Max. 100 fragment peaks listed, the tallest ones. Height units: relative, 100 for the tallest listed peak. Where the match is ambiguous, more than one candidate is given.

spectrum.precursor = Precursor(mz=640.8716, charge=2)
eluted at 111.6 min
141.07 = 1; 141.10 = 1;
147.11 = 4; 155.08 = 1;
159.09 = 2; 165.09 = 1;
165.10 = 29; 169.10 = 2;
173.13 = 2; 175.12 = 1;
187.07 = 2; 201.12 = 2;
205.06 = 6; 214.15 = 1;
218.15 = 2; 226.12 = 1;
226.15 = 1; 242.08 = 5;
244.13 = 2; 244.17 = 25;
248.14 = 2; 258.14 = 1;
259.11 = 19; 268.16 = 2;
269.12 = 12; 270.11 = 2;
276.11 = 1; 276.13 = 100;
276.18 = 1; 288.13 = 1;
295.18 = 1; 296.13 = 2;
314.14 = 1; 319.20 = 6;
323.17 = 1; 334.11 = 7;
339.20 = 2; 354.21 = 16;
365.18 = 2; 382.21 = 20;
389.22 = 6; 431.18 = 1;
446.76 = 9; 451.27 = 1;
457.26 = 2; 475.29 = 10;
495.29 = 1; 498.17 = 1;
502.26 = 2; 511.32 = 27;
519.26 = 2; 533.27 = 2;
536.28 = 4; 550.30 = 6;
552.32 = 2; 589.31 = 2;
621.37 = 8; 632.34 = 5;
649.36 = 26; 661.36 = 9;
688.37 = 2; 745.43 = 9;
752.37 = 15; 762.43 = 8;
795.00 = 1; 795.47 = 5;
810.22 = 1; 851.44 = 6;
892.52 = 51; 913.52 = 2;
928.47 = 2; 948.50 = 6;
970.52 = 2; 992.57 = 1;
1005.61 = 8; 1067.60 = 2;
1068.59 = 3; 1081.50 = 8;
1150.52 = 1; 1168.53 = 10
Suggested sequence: FQIPGNIPAVPK (99%)
Mods: none
Elemental formula: C61H97N15O15
Theoretical neutral mass: 1279.7289 Da
Mass error: -0.2 ppm
Explained intensity: 54%
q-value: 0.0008
Protein's organism: Bdellovibrio bacteriovorus
Fragment annotation: y(1) +K 147.11 | y(2) +P 244.17 | y(5) +PAV 511.32 | y(8) +GNI 795.47 | y(9) +P 892.52 | y(9)(2+) 446.76 | y(10) +I 1005.61 | b(2) +FQ 276.13 | b(3) +I 389.22 | y(2)-H2O 226.15 | b(2)-NH3 259.11 | a(2) 248.14 | int(PA-CO) 141.10 | int(PG) 155.08 | int(PA) 169.10 | int(IPG) 268.16 | int(PGN) 269.12 | int(QIP) 339.20 | int(IPGN) 382.21 | int(PGNIPA) 550.30

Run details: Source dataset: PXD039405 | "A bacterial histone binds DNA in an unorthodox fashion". The sample: organism: Bdellovibrio bacteriovorus; material: cells; extract: whole cell extract; method: Q Exactive, HCD, 120 min gradient. Digestion of the proteins employed trypsin. Acquired with HCD fragmentation.